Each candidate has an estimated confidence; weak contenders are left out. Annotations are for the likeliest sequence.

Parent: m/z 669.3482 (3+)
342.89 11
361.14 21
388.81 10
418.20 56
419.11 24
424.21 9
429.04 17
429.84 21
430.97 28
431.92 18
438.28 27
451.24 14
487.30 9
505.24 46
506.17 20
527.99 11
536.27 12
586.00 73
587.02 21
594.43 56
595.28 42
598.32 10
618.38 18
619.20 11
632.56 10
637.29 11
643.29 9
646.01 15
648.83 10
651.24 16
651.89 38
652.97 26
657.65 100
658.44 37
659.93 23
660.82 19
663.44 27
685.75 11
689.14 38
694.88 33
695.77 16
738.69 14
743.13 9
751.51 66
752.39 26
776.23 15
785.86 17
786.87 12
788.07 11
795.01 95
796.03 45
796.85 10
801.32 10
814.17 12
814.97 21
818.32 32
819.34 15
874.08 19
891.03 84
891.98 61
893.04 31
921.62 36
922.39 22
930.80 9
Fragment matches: y3 361.14, y4 418.20, b8^2 451.24, y5 505.24, y5 isotope 506.17, b5 527.99, y6 618.38, prec-H2O^3 663.44, y7 689.14, b13^2 694.88, b14^2 751.51, b15^2 795.01, y8 818.32, y8 isotope 819.34, b17^2 874.08
Possible identities:
- HGSDMFLLSTVEALSGTIK 0.99
Calculated monoisotopic mass: 2005.0190 Da; Precursor error: +1.9 ppm; Backbone bonds with an ion: 9 of 18; Measured neutral mass: 2005.023 Da; Stretches of unproven order: H1-M5, F6-L8, S9-V11, I18-K19

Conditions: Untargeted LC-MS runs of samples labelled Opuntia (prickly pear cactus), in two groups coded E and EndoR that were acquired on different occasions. The protein sample was treated with trypsin for digestion. For these spectra the fragmentation method was CID. Fragment m/z values are accurate only to about 0.5.